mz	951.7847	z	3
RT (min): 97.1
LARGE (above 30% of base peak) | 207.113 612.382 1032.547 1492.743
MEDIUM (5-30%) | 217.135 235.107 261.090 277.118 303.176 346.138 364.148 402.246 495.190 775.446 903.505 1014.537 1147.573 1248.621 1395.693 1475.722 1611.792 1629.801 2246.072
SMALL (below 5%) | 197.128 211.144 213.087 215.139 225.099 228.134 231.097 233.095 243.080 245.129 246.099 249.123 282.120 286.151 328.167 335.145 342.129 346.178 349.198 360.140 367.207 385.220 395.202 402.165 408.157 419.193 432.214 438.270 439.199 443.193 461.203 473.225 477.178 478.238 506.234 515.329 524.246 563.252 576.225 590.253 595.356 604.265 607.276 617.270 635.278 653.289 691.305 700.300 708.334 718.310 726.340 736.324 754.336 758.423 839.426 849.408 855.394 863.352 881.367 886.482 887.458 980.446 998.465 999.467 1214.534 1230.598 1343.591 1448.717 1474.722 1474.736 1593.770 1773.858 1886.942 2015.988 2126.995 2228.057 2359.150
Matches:
1) SFEMITEELGSHPFTDEQYPIVQR [0.99]
PTMs: none
Molecular formula: C127H189N31O42S
Calculated monoisotopic mass: 2852.3327 Da
Precursor mass error: -0.2 ppm
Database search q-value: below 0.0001
From protein: Precorrin-8X methylmutase family protein (BG04_5072, A0A0B6AFR6)
Residues whose order the peaks leave open: S1-F2, T6-E7, G10-S11, Q23-R24
Labelled peaks: {"1492.743": "y12", "207.113": "a2", "612.382": "y5", "1032.547": "y8", "235.107": "b2", "364.148": "b3", "1248.621": "y10", "775.446": "y6", "903.505": "y7", "1611.792": "y13-H2O", "1395.693": "y11", "1147.573": "y9", "277.118": "int. FE", "1475.722": "y12-NH3", "303.176": "y2", "1629.801": "y13", "261.090": "int. EM", "495.190": "b4", "402.246": "y3", "346.138": "b3-H2O", "2246.072": "y19", "217.135": "int. MI-CO", "1014.537": "y8-H2O", "1773.858": "y15", "360.140": "int. TEE", "461.203": "int. PFTD", "595.356": "y5-NH3", "1886.942": "y16", "245.129": "int. MI", "231.097": "int. TE", "477.178": "b4-H2O", "886.482": "y7-NH3", "233.095": "int. EM-CO", "286.151": "y2-NH3", "408.157": "int. FEM", "282.120": "int. GSH", "515.329": "y4", "211.144": "int. PI", "2228.057": "y19-H2O", "2359.150": "y20", "473.225": "int. ITEE", "758.423": "y6-NH3", "225.099": "int. SH", "395.202": "int. LGSH", "1474.736": "y12-H2O", "691.305": "b6-H2O", "328.167": "int. MIT-H2O", "197.128": "int. IT-H2O", "215.139": "int. IT", "228.134": "int. VQ", "213.087": "int. TE-H2O", "346.178": "int. MIT", "385.220": "y3-NH3", "438.270": "int. PIVQ", "249.123": "int. FT", "342.129": "int. TEE-H2O", "2015.988": "y17", "243.080": "int. EM-H2O", "2126.995": "y18-H2O", "1343.591": "b12-H2O"}

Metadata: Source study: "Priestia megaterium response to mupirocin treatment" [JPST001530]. Sample organism: Priestia megaterium NBRC 15308 = ATCC 14581. Digestion was done with trypsin. Instrument = Q Exactive.